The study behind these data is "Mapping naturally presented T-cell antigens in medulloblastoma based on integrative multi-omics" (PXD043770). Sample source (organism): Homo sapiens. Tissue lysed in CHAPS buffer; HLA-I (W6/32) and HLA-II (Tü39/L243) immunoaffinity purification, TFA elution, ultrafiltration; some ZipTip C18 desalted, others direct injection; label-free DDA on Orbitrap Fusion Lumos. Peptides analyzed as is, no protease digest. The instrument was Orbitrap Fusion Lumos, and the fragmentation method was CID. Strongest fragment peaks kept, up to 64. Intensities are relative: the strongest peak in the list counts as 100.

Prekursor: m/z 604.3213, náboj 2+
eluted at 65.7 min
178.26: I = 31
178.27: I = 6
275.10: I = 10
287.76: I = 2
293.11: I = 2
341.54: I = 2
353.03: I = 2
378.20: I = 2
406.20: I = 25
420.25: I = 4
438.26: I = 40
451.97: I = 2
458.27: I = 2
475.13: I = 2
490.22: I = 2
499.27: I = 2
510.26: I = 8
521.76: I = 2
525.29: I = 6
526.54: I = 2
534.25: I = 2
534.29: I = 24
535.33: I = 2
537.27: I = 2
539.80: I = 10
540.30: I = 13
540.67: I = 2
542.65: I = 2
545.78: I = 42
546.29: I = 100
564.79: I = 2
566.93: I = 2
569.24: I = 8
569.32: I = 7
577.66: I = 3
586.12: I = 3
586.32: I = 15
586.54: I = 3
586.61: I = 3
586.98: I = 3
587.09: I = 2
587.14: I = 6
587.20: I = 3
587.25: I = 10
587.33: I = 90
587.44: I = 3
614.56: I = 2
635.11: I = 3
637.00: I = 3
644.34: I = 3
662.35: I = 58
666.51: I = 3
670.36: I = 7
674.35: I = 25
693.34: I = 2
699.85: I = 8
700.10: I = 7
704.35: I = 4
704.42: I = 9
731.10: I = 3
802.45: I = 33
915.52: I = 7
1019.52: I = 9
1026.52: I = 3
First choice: YELKQREEL (0.80); else EYLKQREEL (0.10)
Two adjacent residues could be the other way round.
Observed mass: 1206.628 Da
Ion assignments (first sequence):
| m/z | ion |
|---|---|
| 275.10 | b2-H2O |
| 293.11 | b2 |
| 378.20 | a3 |
| 406.20 | b3 |
| 458.27 | y7^2 |
| 534.29 | b4 |
| 546.29 | y4 |
| 644.34 | b5-H2O |
| 662.35 | b5 |
| 674.35 | y5 |
| 802.45 | y6 |
| 915.52 | y7 |